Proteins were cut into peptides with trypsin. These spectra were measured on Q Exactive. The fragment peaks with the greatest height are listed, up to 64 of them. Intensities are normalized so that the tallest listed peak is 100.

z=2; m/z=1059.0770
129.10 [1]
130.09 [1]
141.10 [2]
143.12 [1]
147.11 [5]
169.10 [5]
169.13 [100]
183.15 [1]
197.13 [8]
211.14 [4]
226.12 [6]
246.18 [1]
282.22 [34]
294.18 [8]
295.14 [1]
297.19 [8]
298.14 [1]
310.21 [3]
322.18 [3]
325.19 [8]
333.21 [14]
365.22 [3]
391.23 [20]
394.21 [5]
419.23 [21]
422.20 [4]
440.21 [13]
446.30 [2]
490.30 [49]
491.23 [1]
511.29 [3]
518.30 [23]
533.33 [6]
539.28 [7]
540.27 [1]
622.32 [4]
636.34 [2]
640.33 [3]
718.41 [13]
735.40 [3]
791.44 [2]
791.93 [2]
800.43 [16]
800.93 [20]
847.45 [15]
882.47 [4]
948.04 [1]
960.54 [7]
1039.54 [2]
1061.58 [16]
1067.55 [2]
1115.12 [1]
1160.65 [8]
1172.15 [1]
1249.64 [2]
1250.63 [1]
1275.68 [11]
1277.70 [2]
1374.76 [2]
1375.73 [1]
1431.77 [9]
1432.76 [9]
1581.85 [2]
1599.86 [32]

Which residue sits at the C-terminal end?
Lysine, written K.

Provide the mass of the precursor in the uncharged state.
From (m/z − 1.00728) × 2 we get 2116.139 Da.

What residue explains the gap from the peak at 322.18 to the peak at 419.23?
The interval measures 97.05 and matches proline (P), residue mass 97.05.

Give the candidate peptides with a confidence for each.
[-17.0265]-QPIPVPAGVDVTIEGQSISVK (0.99)

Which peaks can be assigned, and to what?
y1 = 147.11; y2 = 246.18; y3 = 333.21; y4 = 446.30; y5 = 533.33; y7 = 718.41; y8 = 847.45; y9 = 960.54; y10 = 1061.58; y11 = 1160.65; y12 = 1275.68; y13 = 1374.76; y14 = 1431.77; y16 = 1599.86; y16^2 = 800.43; b3 = 322.18; b4 = 419.23; b5 = 518.30; y1-H2O = 129.10; y1-NH3 = 130.09; y16-H2O = 1581.85; b11-NH3 = 1039.54; a3 = 294.18; a4 = 391.23; a5 = 490.30; PAG internal = 226.12; IPV internal = 310.21; VPAG internal = 325.19; PVPA internal = 365.22; PAGVD internal = 440.21; PAGVDV internal = 539.28; y16^2 13C = 800.93; y14 13C = 1432.76

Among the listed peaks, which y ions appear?
y1, y2, y3, y4, y5, y7, y8, y9, y10, y11, y12, y13, y14 and y16.

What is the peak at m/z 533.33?
The m/z 533.33 peak is y5, meaning the last 5 residues (SISVK), charge 1+.

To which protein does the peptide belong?
Large ribosomal subunit protein uL6 (rplF, P9WH81), residues 7 to 27.

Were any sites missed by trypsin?
Missed cleavages: none.